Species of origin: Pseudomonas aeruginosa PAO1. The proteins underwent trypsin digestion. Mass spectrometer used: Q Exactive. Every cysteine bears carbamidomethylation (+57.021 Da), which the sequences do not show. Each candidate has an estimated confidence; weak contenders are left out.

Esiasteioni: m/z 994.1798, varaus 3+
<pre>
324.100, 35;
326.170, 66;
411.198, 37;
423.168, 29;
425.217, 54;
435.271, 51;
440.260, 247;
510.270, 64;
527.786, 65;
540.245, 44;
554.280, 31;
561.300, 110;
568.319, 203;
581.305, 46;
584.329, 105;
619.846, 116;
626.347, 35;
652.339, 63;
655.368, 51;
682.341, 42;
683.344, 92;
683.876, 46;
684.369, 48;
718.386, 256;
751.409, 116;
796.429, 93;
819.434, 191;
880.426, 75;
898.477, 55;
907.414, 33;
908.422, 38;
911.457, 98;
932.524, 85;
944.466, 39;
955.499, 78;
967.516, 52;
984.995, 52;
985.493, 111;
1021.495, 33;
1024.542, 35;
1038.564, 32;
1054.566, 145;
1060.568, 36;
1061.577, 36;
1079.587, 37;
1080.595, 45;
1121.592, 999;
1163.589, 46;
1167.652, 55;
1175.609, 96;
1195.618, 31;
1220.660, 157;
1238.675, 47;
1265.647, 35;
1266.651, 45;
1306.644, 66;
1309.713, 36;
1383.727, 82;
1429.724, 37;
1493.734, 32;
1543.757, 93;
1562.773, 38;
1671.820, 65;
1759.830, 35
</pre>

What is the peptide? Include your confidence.
GPQQVAAVFGVLAAGACYVPLDIDQPPAR (confidence 98%)

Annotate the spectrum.
324.10 internal CY
326.17 internal PLD
411.20 b4+
423.17 internal CYV
440.26 y4+
510.27 b5+
554.28 internal PLDID
561.30 y10++
568.32 y5+
581.31 b6+
652.34 b7+
682.34 internal PLDIDQ
683.34 y6+
751.41 b8+
796.43 y7+
898.48 b9+
911.46 y8+
955.50 b10+
1024.54 y9+
1054.57 b11+
1121.59 y10+
1167.65 b12+
1220.66 y11+
1238.68 b13+
1309.71 b14+
1383.73 y12+
1543.76 y13+
1671.82 y15+

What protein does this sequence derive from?
Pyochelin synthetase PchE (pchE, G3XCV2), residues 614 to 642.

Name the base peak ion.
Peak at m/z 1121.592, assigned y10+: the last 10 residues (PLDIDQPPAR), charge 1+.

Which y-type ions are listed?
y4, y5, y6, y7, y8, y9, y10, y11, y12, y13 and y15.